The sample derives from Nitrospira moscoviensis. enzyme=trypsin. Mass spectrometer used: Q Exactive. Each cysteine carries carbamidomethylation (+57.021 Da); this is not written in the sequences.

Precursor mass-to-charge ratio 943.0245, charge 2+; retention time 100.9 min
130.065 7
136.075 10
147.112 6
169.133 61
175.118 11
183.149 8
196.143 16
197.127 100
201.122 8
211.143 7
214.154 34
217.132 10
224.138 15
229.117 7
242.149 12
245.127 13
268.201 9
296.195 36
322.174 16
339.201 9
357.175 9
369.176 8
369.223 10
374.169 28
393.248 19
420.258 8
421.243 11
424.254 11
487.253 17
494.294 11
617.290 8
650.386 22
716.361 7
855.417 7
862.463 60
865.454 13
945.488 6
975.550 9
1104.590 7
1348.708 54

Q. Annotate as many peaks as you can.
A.
mz,ion
197.127,int. PV
169.133,int. PV-CO
862.463,y8
1348.708,y12
296.195,int. PVV
214.154,a2
374.169,int. PFE
650.386,y6
393.248,y3
487.253,int. PFEI
322.174,b3-NH3
224.138,b2-H2O
245.127,int. PF
242.149,b2
421.243,b4-NH3
494.294,y4
217.132,int. PF-CO
975.550,y9
339.201,b3
420.258,b4-H2O
369.176,int. PDGV
183.149,int. LP-CO
617.290,int. PDGVTF
201.122,int. VT
211.143,int. LP
1104.590,y10
147.112,y1

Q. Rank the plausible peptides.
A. QLPVVPFEIPDGVTFVK, very high